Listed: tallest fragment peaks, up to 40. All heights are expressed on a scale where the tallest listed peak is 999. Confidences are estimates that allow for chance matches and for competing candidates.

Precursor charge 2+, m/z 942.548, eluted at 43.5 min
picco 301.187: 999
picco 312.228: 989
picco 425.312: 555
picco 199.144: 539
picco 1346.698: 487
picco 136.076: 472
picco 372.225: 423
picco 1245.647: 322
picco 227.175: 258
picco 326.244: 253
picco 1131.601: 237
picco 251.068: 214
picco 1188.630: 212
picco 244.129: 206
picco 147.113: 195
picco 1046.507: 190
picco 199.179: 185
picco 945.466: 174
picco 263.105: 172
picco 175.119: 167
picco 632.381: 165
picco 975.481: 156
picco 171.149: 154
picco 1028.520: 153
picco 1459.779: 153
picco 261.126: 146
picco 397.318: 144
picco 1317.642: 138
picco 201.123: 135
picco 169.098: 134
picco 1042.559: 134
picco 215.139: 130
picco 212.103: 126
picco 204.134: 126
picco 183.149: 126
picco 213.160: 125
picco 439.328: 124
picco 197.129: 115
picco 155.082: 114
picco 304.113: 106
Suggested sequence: VVILITGGPSSEVFLAPGK
Certainty: almost certain, 99%
Competing matches: -
Elemental formula: C88H146N20O25
Monoisotopic mass: 1883.0768 Da
Cleavages seen: 12 of 18
Measured neutral mass: 1883.081 Da
Residues the ladder does not order: P9-V13, F14-L15
Annotated peaks:
  147.113 y1
  155.082 internal GP
  169.098 internal AP
  171.149 a2
  197.129 internal IT-H2O
  199.144 b2
  199.179 internal IL-CO
  204.134 y2
  212.103 internal GGP
  213.160 internal VI
  215.139 internal IT
  227.175 internal IL
  301.187 y3
  304.113 internal SSE
  312.228 b3
  326.244 internal VIL
  372.225 y4
  397.318 a4
  425.312 b4
  439.328 internal VILI
  632.381 y6
  1131.601 y11
  1188.630 y12
  1245.647 y13
  1346.698 y14
  1459.779 y15

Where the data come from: Derived from Pocillopora acuta. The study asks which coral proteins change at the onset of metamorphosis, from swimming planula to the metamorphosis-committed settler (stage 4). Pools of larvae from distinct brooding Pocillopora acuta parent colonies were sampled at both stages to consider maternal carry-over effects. Sample details: material: whole larvae (pool of 10); time: planula larva. Digestion of the proteins employed trypsin. Spectra from Q Exactive HF, fragmentation method HCD.